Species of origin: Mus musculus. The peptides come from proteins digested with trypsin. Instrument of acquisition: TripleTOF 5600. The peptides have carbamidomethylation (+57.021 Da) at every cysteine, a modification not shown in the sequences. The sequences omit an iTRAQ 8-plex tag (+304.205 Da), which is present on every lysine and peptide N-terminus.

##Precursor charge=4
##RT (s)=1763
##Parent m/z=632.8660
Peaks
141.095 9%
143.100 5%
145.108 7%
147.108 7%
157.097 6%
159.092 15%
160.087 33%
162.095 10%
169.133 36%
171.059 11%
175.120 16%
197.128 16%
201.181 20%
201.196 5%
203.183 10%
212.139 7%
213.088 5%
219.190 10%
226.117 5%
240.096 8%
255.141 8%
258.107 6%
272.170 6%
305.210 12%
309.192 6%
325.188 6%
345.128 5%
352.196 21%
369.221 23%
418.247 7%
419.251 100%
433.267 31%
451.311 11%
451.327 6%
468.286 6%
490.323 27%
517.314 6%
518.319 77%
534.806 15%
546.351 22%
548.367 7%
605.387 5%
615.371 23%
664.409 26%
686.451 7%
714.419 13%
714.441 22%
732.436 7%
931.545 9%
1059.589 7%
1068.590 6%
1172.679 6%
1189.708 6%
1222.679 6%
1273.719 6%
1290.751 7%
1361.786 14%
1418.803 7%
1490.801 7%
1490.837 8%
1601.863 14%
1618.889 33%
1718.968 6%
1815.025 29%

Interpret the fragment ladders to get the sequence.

Neutral mass 2527.435 Da (precursor m/z 632.8660, 4+).

y ions: C-terminus first, starting mass water plus a proton (19.018):
y1 175.120: +156.102 = R
y2 272.170: +97.050 = P
y3 369.221: +97.051 = P
y4 468.286: +99.065 = V
y6 664.409: +196.123 = a gap that may be P + V (this step gives no order)
y? 1189.708: +525.299 = a gap, left open
y? 1290.751: +101.043 = T
y? 1361.786: +71.035 = A
y? 1490.837: +129.051 = E
y? 1618.889: +128.052 = Q
y? 1815.025: +196.136 = a gap that may be P + V (this step gives no order)
Last y ion to whole peptide (MH+): 713.42 = a gap, left open

Beginning at a proton (1.007), read the b ions from the N-terminus:
b1 419.251: +418.244 = N with the terminal +304.21
b2 518.319: +99.068 = V
b3 615.371: +97.052 = P
b4 714.441: +99.070 = V

Reading, N- to C-terminus: NVPV<196.136>QEAT<525.299><196.123>VPPR (unresolved stretches are given as masses).

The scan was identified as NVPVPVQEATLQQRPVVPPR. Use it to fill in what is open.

196.136: PV, 196.121 by calculation
525.299: LQQR, 525.302 by calculation
196.123: PV, 196.121 by calculation
Total: 2527.454 Da calculated, 2527.435 Da from the precursor.

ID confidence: secure
Matched peaks:
internal-VP-CO	169.13
y1	175.12
internal-VP	197.13
internal-QE-H2O	240.10
y2-NH3	255.14
internal-QE	258.11
y2	272.17
cleaved tag	305.21
y3-NH3	352.20
y3	369.22
b1	419.25
y4	468.29
a2	490.32
b2	518.32
b3	615.37
y6	664.41
b4	714.44
y8-NH3	931.55
y9-NH3	1059.59
y10-NH3	1172.68
y10	1189.71
y11-NH3	1273.72
y11	1290.75
y12	1361.79
y13	1490.84
y14-NH3	1601.86
y14	1618.89
y16	1815.03